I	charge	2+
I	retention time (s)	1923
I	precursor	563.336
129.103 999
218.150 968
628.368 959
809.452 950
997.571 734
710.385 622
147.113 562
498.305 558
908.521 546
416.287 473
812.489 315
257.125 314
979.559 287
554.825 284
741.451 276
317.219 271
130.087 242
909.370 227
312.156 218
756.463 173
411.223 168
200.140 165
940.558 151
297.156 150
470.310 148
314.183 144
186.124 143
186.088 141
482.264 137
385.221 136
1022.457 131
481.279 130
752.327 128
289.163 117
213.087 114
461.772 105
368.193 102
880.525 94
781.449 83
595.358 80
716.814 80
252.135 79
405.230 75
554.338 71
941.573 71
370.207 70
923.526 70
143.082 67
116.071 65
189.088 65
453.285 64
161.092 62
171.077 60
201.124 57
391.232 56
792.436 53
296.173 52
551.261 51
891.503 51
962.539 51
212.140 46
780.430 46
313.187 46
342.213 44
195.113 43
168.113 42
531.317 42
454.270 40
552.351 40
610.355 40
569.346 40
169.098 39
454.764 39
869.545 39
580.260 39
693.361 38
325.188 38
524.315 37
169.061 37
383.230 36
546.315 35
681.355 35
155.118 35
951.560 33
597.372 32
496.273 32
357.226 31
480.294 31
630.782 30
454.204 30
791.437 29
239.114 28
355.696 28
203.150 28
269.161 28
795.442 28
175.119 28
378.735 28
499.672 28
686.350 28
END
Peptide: KGQALPDVVAK
Probability: 99%
Theoretical neutral mass: 1124.6554 Da; Protein's organism: Homo sapiens
Peak annotations: {"129.103": "y(1)-18", "130.087": "y(1)-17", "147.113": "y(1)", "168.113": "b(2)-18", "169.098": "b(2)-17", "186.088": "internal GQ", "186.124": "b(2)", "200.140": "y(2)-18", "201.124": "y(2)-17", "213.087": "internal PD", "218.150": "y(2)", "257.125": "internal GQA", "296.173": "b(3)-18", "297.156": "b(3)-17", "312.156": "internal PDV", "313.187": "internal QAL", "314.183": "b(3)", "317.219": "y(3)", "355.696": "b(7)^2", "357.226": "a(4)", "368.193": "b(4)-17", "370.207": "internal GQAL", "385.221": "b(4)", "405.230": "b(8)^2", "411.223": "internal PDVV", "416.287": "y(4)", "454.764": "b(9)^2", "461.772": "y(9)-18^2", "470.310": "a(5)", "480.294": "b(5)-18", "481.279": "b(5)-17", "482.264": "internal PDVVA", "498.305": "b(5)", "531.317": "y(5)", "554.825": "parent-17^2", "595.358": "b(6)", "610.355": "y(6)-18", "628.368": "y(6)", "693.361": "b(7)-17", "710.385": "b(7)", "741.451": "y(7)", "791.437": "b(8)-18", "809.452": "b(8)", "812.489": "y(8)", "880.525": "a(9)", "891.503": "b(9)-17", "908.521": "b(9)", "923.526": "y(9)-17", "951.560": "a(10)", "962.539": "b(10)-17", "979.559": "b(10)", "997.571": "y(10)"}

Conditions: Biological source: Homo sapiens. Fragmentation was carried out by HCD.